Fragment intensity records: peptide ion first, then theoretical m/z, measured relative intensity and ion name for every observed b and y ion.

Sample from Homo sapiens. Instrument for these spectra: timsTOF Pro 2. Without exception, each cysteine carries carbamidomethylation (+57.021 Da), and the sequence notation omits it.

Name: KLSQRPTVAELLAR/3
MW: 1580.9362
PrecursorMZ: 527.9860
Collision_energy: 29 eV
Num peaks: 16
359.2401 53 y3
472.3242 55 y4
491.2956 47 b9++
563.3406 89 y10++
601.3668 67 y5
612.3589 33 b11++
613.3780 40 b5
627.3699 65 y11++
668.9010 75 b12++
670.8859 67 y12++
672.4039 100 y6
727.4279 100 y13++
771.4723 52 y7
811.4785 42 b7
969.5728 54 y9
981.5840 32 b9

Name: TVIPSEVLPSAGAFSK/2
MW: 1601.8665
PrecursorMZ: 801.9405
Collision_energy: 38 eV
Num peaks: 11
201.1234 91 b2
411.2602 91 b4
498.2922 79 b5
509.2718 73 y5
627.3348 78 b6
726.4033 100 b7
764.3937 86 y8
877.4778 63 y9
976.5462 78 y10
1105.5887 70 y11
1289.6736 60 y13

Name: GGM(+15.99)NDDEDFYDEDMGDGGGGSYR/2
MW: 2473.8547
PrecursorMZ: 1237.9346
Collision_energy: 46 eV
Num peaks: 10
482.2358 53 y4
653.3002 58 y7
735.2250 78 b7
768.3271 44 y8
825.3486 61 y9
850.2520 62 b8
956.3890 100 y10
1071.4160 77 y11
1275.4106 55 b11
1315.4856 35 y13

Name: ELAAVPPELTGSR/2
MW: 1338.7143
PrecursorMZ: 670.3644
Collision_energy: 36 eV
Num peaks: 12
314.1711 21 b3
319.1725 19 y3
385.2082 47 b4
420.2201 13 y4
484.2766 44 b5
662.3468 11 y6
759.3995 12 y7
856.4523 100 y8
920.5088 17 b9
955.5208 12 y9
1026.5579 17 y10
1097.5950 9 y11

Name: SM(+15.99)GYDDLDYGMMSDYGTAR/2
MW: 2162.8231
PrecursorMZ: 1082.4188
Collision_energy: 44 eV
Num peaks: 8
404.2252 90 y4
685.2134 40 b6
769.3475 65 y7
798.2974 63 b7
900.3880 100 y8
913.3244 46 b8
1088.4500 51 y10
1251.5133 50 y11

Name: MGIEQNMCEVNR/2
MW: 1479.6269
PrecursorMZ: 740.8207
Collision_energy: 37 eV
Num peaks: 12
289.1619 99 y2
388.2303 51 y3
431.1959 6 b4
517.2729 57 y4
559.2545 80 b5
673.2974 42 b6
677.3035 60 y5
808.3440 73 y6
922.3870 94 y7
1050.4456 100 y8
1179.4882 48 y9
1349.5936 37 y11

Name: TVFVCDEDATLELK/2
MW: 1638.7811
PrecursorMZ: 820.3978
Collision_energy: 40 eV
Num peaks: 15
260.1969 63 y2
348.1918 94 b3
389.2395 100 y3
447.2602 64 b4
502.3235 60 y4
603.3712 53 y5
607.2908 27 b5
674.4083 62 y6
789.4352 44 y7
918.4778 54 y8
966.3873 56 b8
1033.5048 34 y9
1193.5354 36 y10
1292.6039 24 y11
1439.6722 27 y12

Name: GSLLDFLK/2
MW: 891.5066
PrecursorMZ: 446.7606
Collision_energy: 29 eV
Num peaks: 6
260.1969 47 y2
407.2653 46 y3
486.2558 48 b5
522.2922 100 y4
635.3763 72 y5
748.4603 54 y6

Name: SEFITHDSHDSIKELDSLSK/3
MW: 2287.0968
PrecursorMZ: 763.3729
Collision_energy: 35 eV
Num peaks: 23
364.1503 57 b3
434.2609 60 y4
477.2344 57 b4
549.2878 54 y5
560.3164 100 y10++
578.2820 49 b5
585.2465 56 b10++
628.7626 42 b11++
662.3719 28 y6
686.3594 49 y12++
729.8754 63 y13++
791.4146 82 y7
813.8734 44 b14++
855.9183 51 y15++
870.4154 44 b15++
906.4421 34 y16++
919.5095 51 y8
927.9288 50 b16++
962.9842 72 y17++
1027.9869 66 b18++
1036.5184 45 y18++
1119.6256 29 y10
1169.4858 25 b10